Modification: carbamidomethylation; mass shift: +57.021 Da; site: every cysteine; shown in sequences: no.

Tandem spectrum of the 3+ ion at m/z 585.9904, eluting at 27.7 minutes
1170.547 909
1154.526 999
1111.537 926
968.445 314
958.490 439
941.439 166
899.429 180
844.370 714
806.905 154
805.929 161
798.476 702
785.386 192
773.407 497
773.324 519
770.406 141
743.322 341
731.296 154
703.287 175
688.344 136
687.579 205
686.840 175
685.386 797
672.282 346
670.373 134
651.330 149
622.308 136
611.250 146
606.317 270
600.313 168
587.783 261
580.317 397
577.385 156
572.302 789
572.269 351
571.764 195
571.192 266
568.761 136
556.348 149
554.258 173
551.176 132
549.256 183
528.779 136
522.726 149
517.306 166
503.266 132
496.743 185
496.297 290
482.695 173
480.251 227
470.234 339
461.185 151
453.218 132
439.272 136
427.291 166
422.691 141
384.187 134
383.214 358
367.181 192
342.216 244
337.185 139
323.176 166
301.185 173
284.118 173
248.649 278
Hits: {"KATEAAILNANYIAHR": "90%"}
Modifications: none
Formula: C77H126N24O23
Precursor mass error: +3.8 ppm
Share of listed intensity explained: 29%
Cleavages seen: 7 of 15
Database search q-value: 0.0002
Source protein: Glycine dehydrogenase (decarboxylating) (gcvP, P62920)
Position in protein: 751-766
Protein's organism: Brucella abortus
Precursor neutral mass: 1754.949 Da
Fragment ions: 383.214 -> y3 +AHR, 496.297 -> y4 +I, 248.649 -> y4²⁺, 773.407 -> y6 +NY, 958.490 -> y8 +NA, 301.185 -> b3 +KAT, 572.302 -> b6 +EAA, 685.386 -> b7 +I, 798.476 -> b8 +L, 770.406 -> y14-NH3²⁺, 805.929 -> y15-NH3²⁺, 622.308 -> b12-NH3²⁺, 580.317 -> precursor-NH3³⁺

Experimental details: Organism(s): Brucella abortus. The sample: material: cell lysate; extract: Strep-tag affinity pull-down of MpcA (MagStrep XT beads). The digestion used trypsin. MS instrument: timsTOF Pro.